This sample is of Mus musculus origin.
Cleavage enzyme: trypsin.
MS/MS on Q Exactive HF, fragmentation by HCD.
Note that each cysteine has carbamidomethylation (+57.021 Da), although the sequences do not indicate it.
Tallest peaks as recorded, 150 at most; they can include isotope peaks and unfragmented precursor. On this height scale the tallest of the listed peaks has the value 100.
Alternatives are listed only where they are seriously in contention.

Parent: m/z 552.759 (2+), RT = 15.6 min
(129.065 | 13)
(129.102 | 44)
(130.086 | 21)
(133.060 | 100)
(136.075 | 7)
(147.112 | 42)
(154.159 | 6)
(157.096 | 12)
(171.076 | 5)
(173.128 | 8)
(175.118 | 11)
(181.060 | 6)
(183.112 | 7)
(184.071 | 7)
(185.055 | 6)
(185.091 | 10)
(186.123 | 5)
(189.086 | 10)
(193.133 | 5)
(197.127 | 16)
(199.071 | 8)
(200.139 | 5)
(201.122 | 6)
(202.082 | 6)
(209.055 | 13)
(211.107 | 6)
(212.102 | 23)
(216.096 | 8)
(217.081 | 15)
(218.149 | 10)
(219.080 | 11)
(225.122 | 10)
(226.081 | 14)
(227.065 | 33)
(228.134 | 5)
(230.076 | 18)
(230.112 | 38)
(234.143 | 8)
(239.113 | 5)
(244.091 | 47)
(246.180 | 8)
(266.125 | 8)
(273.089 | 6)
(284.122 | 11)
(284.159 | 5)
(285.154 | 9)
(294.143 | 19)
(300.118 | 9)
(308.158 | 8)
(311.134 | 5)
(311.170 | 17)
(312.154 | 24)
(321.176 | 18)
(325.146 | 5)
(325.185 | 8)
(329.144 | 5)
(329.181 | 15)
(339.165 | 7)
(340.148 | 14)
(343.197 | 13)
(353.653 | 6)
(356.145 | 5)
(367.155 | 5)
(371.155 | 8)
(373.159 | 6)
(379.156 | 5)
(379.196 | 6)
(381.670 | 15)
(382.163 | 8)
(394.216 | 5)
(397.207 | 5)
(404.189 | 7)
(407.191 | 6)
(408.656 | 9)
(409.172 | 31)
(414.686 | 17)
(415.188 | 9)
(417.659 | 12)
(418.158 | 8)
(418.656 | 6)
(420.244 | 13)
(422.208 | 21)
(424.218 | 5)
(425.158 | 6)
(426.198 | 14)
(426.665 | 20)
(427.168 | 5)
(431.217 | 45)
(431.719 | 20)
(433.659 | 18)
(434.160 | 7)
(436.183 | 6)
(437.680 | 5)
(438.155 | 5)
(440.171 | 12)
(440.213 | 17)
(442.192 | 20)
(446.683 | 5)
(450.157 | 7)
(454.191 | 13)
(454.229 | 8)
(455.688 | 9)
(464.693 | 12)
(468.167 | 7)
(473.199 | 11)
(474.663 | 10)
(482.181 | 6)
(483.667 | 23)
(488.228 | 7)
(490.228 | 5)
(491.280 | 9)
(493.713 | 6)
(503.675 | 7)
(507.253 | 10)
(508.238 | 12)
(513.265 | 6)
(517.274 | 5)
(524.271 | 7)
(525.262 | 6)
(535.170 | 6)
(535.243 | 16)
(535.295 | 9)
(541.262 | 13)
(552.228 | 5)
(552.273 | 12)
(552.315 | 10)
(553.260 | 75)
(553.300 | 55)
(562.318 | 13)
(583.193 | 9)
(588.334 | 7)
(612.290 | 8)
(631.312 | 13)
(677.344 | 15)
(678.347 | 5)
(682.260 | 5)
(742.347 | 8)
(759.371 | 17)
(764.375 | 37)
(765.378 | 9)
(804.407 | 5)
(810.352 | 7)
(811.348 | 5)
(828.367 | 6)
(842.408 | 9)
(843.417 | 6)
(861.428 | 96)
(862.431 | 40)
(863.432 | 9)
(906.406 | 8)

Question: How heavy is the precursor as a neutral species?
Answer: Using (m/z − 1.00728) × 2, the mass is 1103.503 Da.

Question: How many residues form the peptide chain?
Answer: Residue count: 11.

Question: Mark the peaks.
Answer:
mz,ion
147.112,y1
234.143,y2
321.176,y3
420.244,y4
491.280,y5
562.318,y6
677.344,y7
764.375,y8
861.428,y9
431.217,y9²⁺
244.091,b2
129.102,y1-H2O
130.086,y1-NH3
422.208,y9-H2O²⁺
226.081,b2-H2O
227.065,b2-NH3
216.096,a2
300.118,internal-PSD
329.181,internal-AAVS
371.155,internal-PSDA
442.192,internal-PSDAA
541.262,internal-PSDAAV
431.719,y9²⁺ isotope
678.347,y7 isotope
765.378,y8 isotope
862.431,y9 isotope
863.432,y9 2nd isotope

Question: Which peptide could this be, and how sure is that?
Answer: DQPSDAAVSSK (prob. 99%)

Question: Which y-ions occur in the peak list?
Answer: y1, y2, y3, y4, y5, y6, y7, y8 and y9.

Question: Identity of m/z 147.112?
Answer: The ion observed at m/z 147.112 is y1. It represents the last residue (K), charge 1+.

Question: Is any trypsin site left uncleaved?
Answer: No site was missed.